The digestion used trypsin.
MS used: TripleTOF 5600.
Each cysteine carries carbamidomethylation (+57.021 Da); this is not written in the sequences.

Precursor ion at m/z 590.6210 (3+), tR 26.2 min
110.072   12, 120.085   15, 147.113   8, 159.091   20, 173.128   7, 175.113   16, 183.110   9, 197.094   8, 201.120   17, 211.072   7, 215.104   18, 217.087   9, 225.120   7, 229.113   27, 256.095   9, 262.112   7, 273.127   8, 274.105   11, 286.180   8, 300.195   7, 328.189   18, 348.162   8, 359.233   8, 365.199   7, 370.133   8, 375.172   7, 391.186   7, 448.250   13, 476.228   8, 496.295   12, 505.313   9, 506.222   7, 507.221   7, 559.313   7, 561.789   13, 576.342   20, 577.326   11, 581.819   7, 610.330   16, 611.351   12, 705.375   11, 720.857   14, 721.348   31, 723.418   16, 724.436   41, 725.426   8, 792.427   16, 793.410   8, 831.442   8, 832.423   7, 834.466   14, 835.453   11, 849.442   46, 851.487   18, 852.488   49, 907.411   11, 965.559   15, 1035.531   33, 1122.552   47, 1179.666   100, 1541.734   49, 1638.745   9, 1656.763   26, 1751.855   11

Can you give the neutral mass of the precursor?
1768.841 Da, found by subtracting 1.00728 from the m/z and multiplying the difference by 3.

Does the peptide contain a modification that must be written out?
Modifications to report: none.

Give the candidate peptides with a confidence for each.
LDTGNFSWGSEATTRK, 99%

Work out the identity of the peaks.
y1 at 147.11 | W immonium at 159.09 | a2 at 201.12 | internal-DTG-H2O at 256.10 | internal-DTG at 274.11 | y4 at 505.31 | y5-NH3 at 559.31 | y10++ at 561.79 | y5 at 576.34 | y13++ at 720.86 | y7 at 792.43 | y8-H2O at 831.44 | y8-NH3 at 832.42 | y8 at 849.44 | y9 at 1035.53 | y10 at 1122.55 | y14 at 1541.73 | y15-H2O at 1638.75 | y15 at 1656.76

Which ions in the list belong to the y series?
y1, y4, y5, y7, y8, y9, y10, y13, y14 and y15.